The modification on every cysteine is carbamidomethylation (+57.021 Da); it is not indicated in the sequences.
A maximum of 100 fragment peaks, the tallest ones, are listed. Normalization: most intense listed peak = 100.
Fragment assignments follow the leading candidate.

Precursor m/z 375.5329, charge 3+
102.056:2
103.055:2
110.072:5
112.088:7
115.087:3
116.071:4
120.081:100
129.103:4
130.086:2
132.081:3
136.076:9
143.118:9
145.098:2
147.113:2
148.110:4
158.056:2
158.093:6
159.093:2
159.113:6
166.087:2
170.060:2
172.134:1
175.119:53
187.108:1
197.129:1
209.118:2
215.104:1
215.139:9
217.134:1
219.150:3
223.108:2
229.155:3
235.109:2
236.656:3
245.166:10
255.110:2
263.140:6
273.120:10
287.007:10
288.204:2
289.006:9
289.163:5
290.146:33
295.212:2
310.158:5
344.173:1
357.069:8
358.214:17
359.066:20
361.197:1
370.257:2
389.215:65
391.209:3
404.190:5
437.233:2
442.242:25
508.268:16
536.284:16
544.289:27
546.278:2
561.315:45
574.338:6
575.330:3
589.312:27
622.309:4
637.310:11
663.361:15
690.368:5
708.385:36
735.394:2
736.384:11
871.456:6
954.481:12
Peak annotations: 120.081 (imm(F)), 389.215 (y3+), 175.119 (y1+), 561.315 (a5+), 708.385 (a6+), 290.146 (y2+), 589.312 (b5+), 442.242 (b4+), 536.284 (y4+), 954.481 (y7+), 736.384 (b6+), 273.120 (y2-NH3+), 143.118 (a2+), 112.088 (imm(R-NH3)), 158.093 (y1-NH3+), 215.104 (internal VD), 187.108 (internal VD-CO)
Top hit: GIRDFFVDR, 0.99
PTMs: none
Theoretical neutral mass: 1123.5774 Da
Mass error: -0.5 ppm
Matched intensity: 61%
Backbone bonds with an ion: 6 of 8
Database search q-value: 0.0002
Protein's organism: Trypanosoma brucei
Measured neutral mass: 1123.577 Da

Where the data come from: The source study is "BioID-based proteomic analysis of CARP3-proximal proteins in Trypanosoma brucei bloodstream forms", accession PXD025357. Sampled organism(s): Trypanosoma brucei. Experimental condition: material: cells; time: bloodstream form. Proteolytic enzyme: trypsin. What were the spectra measured on? Q Exactive. Multiply charged fragments may be listed at their singly charged m/z, since the data were charge-deconvoluted.